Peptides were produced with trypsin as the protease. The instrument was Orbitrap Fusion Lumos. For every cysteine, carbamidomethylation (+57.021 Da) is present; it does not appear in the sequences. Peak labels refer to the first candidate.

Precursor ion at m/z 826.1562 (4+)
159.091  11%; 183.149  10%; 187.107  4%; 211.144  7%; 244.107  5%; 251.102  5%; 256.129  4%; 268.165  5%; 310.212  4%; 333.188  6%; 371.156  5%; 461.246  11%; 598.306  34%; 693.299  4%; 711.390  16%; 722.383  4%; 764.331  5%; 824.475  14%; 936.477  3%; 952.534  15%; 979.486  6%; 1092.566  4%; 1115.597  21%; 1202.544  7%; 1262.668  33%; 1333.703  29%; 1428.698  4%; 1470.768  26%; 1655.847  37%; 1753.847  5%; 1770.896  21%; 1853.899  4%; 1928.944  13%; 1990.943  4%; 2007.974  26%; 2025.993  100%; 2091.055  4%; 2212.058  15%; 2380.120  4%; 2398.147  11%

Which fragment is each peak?
y3+ +GTR: 333.188
y4+ +Q: 461.246
y5+ +H: 598.306
y6+ +I: 711.390
y7+ +L: 824.475
y8+ +Q: 952.534
y9+ +Y: 1115.597
y10+ +F: 1262.668
y11+ +A: 1333.703
y12+ +H: 1470.768
y14+ +GQ: 1655.847
y17+ +GTN[Deamidated]: 1928.944
y18+ +P: 2025.993
y20+ +GE: 2212.058
y21+ +W: 2398.147
b2+ +VS: 187.107
y15-NH3+: 1753.847
y16-H2O+: 1853.899
y18-H2O+: 2007.974
y21-H2O+: 2380.120
PI-CO internal: 183.149
PI internal: 211.144
WG internal: 244.107
SY internal: 251.102
TGP internal: 256.129
GPI internal: 268.165
PIV internal: 310.212
PGTN[Deamidated] internal: 371.156
imm W: 159.091

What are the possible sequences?
  VSYSTGPIVWGEPGTN[Deamidated]GQHAFYQLIHQGTR: 90%